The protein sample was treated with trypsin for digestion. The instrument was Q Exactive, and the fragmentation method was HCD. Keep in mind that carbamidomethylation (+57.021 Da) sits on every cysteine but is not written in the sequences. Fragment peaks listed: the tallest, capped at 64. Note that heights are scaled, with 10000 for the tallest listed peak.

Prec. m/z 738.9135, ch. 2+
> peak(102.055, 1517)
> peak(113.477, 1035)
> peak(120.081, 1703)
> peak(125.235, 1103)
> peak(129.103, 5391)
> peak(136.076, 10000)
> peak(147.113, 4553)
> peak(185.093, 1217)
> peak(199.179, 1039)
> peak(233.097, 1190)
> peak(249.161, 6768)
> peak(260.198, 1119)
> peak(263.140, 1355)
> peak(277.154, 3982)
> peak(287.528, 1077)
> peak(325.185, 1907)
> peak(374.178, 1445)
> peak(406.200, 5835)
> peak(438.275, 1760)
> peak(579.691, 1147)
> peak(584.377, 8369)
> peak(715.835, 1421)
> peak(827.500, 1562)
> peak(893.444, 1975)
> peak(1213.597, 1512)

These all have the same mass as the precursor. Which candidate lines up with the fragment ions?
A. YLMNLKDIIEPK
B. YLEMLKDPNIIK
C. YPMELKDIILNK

B. Matched b and y ions stand at 2 for A, 7 for B and 1 for C.

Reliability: 99%
Peak annotations:
mz,ion
136.076,imm Y
584.377,y5
249.161,a2
406.200,b3
129.103,y1-H2O
147.113,y1
277.154,b2
893.444,b7
325.185,PNI internal
438.275,PNII internal
827.500,y7
102.055,imm E
374.178,LEM internal
260.198,y2